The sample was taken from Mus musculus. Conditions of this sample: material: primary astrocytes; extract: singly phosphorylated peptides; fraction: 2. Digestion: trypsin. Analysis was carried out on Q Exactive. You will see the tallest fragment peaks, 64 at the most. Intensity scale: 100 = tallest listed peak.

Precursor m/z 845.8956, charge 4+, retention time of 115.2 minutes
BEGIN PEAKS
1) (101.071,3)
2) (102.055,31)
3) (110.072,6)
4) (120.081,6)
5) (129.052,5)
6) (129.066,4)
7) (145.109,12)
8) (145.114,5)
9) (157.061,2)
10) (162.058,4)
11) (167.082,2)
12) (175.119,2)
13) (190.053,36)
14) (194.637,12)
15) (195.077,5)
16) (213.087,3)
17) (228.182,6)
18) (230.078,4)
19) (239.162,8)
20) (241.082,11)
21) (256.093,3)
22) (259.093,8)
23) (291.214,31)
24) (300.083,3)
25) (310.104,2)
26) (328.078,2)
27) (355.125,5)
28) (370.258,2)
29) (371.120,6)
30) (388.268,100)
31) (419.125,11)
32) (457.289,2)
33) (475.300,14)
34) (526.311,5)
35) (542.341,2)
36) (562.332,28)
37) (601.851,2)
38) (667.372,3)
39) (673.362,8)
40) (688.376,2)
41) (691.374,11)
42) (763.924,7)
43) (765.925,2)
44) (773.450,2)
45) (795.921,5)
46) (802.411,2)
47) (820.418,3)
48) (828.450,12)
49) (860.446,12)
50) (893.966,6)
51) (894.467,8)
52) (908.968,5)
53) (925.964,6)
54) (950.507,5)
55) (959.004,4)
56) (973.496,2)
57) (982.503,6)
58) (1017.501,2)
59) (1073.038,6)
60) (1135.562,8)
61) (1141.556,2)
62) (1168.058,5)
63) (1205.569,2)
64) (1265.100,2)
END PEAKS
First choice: (ac)-M(ox)NDVSQK(itraq4)AEIK(itraq4)EMLAS(ph)DDEEESSPK(itraq4), 0.99
Mods: acetylation on the N-terminus, oxidation on M1, an iTRAQ 4-plex tag on K7, an iTRAQ 4-plex tag on K11, phosphorylation on S16 and an iTRAQ 4-plex tag on K25
Chemical formula: C128[13C]9H227N33[15N]3O56PS2
Theoretical neutral mass: 3379.5414 Da
Precursor error: +3.5 ppm
Intensity explained: 70%
Bond coverage: 13 of 24
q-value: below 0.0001
Protein: Nexilin (Nexn, Q7TPW1)
Residues: 1-25
Precursor neutral mass: 3379.553 Da
Stretches of unproven order: N2-D3, V4-E9, I10-K11, A15-E19
Peak assignments:
101.071: imm Q
102.055: imm E
145.109: intact tag
162.058: a1
190.053: b1
194.637: y2++
230.078: int. ND
241.082: int. EE-H2O
259.093: int. EE
291.214: y1
355.125: b3-CH4SO
370.258: y2-H2O
388.268: y2
419.125: b3
457.289: y3-H2O
475.300: y3
562.332: y4
673.362: y5-H2O
691.374: y5
795.921: b11++
802.411: y6-H2O
820.418: y6
860.446: b12++
925.964: b13++
973.496: b14-H2O++
982.503: b14++
1141.556: b9-CH4SO
1205.569: b9